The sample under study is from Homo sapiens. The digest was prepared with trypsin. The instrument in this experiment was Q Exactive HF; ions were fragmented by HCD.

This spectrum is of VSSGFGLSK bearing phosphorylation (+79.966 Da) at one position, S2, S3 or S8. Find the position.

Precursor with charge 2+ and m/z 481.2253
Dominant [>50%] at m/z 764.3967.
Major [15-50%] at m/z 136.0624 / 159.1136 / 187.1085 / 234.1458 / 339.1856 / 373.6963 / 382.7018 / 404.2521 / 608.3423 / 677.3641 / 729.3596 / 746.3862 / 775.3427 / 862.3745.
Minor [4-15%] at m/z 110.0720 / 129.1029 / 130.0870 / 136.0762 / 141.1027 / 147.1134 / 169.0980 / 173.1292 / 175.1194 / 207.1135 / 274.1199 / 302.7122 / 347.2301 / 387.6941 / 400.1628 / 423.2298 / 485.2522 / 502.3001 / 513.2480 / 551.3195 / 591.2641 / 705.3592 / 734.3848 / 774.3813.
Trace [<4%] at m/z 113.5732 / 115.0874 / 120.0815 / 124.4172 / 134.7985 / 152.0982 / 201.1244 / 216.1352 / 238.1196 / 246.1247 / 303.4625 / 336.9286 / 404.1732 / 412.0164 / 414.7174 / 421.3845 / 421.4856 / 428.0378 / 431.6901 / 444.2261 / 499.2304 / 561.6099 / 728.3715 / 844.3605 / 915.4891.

Answer: S3 (VSS(ph)GFGLSK). Putting the modification on S3 matches b2 at 187.1085 and y7 at 775.3427; putting it on S2 does not. Checked against y2 at 234.1458, y4 at 404.2521 and y6 at 608.3423: S3 fits, no fit for S8.

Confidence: almost certain, 99%
Annotation: 120.0815: Imm-F, 129.1029: y1-H2O, 130.0870: y1-NH3, 147.1134: y1, 159.1136: a2, 169.0980: b2-H2O, 173.1292: internal LS-CO, 187.1085: b2, 201.1244: internal LS, 216.1352: y2-H2O, 234.1458: y2, 339.1856: y7-H3PO4^2, 347.2301: y3, 382.7018: y8-H3PO4^2, 404.2521: y4, 431.6901: y8^2, 551.3195: y5, 608.3423: y6, 677.3641: y7-H3PO4, 764.3967: y8-H3PO4, 775.3427: y7, 844.3605: y8-H2O, 862.3745: y8